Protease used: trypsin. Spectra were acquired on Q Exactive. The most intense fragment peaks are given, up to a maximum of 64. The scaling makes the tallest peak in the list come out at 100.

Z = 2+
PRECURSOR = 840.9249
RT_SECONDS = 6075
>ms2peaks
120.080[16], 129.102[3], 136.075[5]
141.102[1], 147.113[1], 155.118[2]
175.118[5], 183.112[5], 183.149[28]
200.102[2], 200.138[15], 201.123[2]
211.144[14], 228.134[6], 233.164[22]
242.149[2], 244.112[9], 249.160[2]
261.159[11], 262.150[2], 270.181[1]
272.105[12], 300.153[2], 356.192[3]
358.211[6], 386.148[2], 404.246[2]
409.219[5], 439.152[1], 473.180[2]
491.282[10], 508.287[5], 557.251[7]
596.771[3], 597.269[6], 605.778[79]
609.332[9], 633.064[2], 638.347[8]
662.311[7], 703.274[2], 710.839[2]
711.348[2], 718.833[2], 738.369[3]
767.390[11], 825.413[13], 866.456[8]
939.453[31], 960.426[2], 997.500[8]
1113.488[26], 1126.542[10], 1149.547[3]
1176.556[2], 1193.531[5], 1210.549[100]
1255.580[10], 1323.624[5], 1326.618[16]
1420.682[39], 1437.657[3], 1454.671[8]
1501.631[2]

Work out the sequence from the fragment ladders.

The precursor has m/z 840.9249 and charge 2+, which gives a neutral mass of 1679.835 Da.

y-ion ladder, read starting at the C-terminus, from H2O plus a proton (19.018):
y1 175.118: +156.100 = R
y2 262.150: +87.032 = S
y3 409.219: +147.069 = F
y4 508.287: +99.068 = V
y5 609.332: +101.045 = T
y6 738.369: +129.037 = E
y7 825.413: +87.044 = S
y8 939.453: +114.040 = N
y? 1113.488: +174.035 = an unassigned stretch
y? 1210.549: +97.061 = P
y? 1323.624: +113.075 = L/I
y? 1420.682: +97.058 = P
Whole peptide (MH+) minus the last y ion: 260.16 = perhaps F + L/I (order unknown)

Reading from the N-terminal end, the b series starts at a proton (1.007):
b2 261.159: +260.152 = perhaps F + L/I (order unknown)
b3 358.211: +97.052 = P

So far the sequence reads [260.152 Da]PLP[174.035 Da]NSETVFSR, with masses in place of the unread parts. Read L as L or I.

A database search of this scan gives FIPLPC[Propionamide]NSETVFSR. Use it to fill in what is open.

260.152 = FI (calculated 260.152)
174.035 = C[Propionamide] (calculated 174.046)
Total: 1679.834 Da calculated, 1679.835 Da from the precursor.

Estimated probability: 0.90
Marked peaks: 175.12 = y1, 262.15 = y2, 409.22 = y3, 508.29 = y4, 609.33 = y5, 738.37 = y6, 825.41 = y7, 939.45 = y8, 1113.49 = y9, 557.25 = y9++, 1210.55 = y10, 605.78 = y10++, 1323.62 = y11, 662.31 = y11++, 1420.68 = y12, 710.84 = y12++, 767.39 = y13++, 261.16 = b2, 358.21 = b3, 1193.53 = y10-NH3, 596.77 = y10-H2O++, 597.27 = y10-NH3++, 1255.58 = b11-NH3, 233.16 = a2, 183.11 = internal TV-H2O, 183.15 = internal IP-CO, 201.12 = internal TV, 211.14 = internal IP, 244.11 = internal PC[Propionamide]-CO, 272.11 = internal PC[Propionamide], 386.15 = internal PC[Propionamide]N, 473.18 = internal PC[Propionamide]NS, 120.08 = immonium F